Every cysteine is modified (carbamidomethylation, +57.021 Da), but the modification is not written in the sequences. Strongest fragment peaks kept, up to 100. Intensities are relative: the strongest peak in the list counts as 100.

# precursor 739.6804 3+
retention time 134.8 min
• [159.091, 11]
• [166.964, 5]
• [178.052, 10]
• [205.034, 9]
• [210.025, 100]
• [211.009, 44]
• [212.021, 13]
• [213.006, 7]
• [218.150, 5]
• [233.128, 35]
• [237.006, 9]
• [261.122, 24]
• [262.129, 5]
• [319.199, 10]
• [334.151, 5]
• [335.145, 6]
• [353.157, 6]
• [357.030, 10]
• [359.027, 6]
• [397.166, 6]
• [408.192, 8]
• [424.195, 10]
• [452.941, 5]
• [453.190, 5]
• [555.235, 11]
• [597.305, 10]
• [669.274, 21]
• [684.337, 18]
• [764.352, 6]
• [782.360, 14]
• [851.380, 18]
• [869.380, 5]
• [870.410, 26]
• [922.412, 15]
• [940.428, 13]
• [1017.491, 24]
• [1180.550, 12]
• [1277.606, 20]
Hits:
* NTHAMNLSAPYFWSFMTAK, firm, 99%
Mods: none
Molecular formula: C102H145N25O27S2
Mass error: +0.5 ppm
Cleavages seen: 14 of 18
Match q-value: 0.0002
Order not shown by the fragments: N1-H3, F15-M16, A18-K19
Fragment assignments:
159.091 immonium W
218.150 y2
233.128 internal PY-CO
261.122 internal PY
319.199 y3
335.145 b6 2+
353.157 b3
408.192 internal PYF
424.195 b4
555.235 b5
597.305 y5
669.274 b6
684.337 y6
764.352 b7-H2O
782.360 b7
851.380 b8-H2O
869.380 b8
870.410 y7
922.412 b9-H2O
940.428 b9
1017.491 y8
1180.550 y9
1277.606 y10

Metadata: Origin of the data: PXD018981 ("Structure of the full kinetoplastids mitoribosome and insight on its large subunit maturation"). The study's record names Leishmania tarentolae and Trypanosoma cruzi cruzi. The protein sample was treated with trypsin for digestion. Data were collected on Q Exactive.